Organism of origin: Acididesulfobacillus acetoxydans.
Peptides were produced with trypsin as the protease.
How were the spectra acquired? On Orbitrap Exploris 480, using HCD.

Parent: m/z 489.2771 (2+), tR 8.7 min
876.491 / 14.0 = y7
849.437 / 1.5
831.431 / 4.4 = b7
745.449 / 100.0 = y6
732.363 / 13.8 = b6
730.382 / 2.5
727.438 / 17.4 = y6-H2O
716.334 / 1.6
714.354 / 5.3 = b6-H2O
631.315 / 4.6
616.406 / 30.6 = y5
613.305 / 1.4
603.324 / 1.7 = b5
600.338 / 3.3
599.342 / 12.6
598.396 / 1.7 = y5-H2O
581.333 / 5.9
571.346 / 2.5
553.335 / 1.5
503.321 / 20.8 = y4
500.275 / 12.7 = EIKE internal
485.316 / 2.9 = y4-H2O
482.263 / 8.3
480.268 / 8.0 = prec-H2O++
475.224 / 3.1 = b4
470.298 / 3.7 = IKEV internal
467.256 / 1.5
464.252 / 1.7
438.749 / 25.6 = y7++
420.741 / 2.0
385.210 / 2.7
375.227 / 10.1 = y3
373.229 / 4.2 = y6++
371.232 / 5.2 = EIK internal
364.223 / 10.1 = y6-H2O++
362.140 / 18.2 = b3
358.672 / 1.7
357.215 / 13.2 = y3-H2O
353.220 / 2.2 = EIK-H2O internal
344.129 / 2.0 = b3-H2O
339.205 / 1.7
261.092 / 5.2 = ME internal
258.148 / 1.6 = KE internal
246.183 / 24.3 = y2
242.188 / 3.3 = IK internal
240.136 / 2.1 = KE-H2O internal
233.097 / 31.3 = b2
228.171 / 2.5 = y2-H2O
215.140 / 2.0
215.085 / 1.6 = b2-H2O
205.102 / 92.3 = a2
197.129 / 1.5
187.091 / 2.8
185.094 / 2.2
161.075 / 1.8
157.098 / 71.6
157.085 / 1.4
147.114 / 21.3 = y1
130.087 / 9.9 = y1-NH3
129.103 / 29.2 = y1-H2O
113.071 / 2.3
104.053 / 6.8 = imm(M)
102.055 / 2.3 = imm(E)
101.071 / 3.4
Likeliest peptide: TMEIKEVK, 90%
Molecular formula: C42H76N10O14S
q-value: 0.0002
Protein: Translation initiation factor IF-3 (infC, A0A8S0XAJ7)
Residues: 67-74
Taxon: Acididesulfobacillus acetoxydans
Measured neutral mass: 976.540 Da
Order taken from the database: none